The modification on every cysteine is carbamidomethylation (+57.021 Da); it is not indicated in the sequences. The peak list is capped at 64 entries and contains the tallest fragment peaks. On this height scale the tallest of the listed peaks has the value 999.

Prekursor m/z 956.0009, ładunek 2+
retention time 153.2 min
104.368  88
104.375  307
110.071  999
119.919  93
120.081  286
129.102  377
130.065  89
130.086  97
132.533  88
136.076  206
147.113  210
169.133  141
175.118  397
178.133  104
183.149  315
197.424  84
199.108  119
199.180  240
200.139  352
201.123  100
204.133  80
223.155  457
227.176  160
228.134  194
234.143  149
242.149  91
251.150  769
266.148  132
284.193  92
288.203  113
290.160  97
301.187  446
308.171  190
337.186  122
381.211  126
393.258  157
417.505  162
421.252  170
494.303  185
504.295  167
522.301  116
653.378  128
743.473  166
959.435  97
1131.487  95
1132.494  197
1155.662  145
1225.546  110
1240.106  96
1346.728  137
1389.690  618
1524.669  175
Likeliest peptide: HLGLTPPAAASGGTGELFSK
Estimated probability: 0.90
Alternatives: -
Formula: C85H135N23O27 | Calculated monoisotopic mass: 1909.9898 Da | Error: -1.3 ppm | Explained intensity: 52% | Taxon: Bordetella bronchiseptica | Neutral mass: 1909.987 Da | Order not fixed by the main ion series: H1-L2, P6-E16
Fragment annotation:
y1 +K: 147.113
y2 +S: 234.143
y3 +F: 381.211
y4 +L: 494.303
y15: 1389.690
b2 +HL: 251.150
b3 +G: 308.171
b4 +L: 421.252
b5 +T: 522.301
y1-H2O: 129.102
y1-NH3: 130.086
b3-H2O: 290.160
b5-H2O: 504.295
a2: 223.155
a4: 393.258
TP internal: 199.108
PPA internal: 266.148
LGL internal: 284.193
PPAA internal: 337.186
H immonium: 110.071
F immonium: 120.081

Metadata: This sample is of Bordetella bronchiseptica origin. Sample conditions: material: cells; medium: Stainer-Scholte medium. Digestion protease: trypsin. Acquisition instrument: Q Exactive.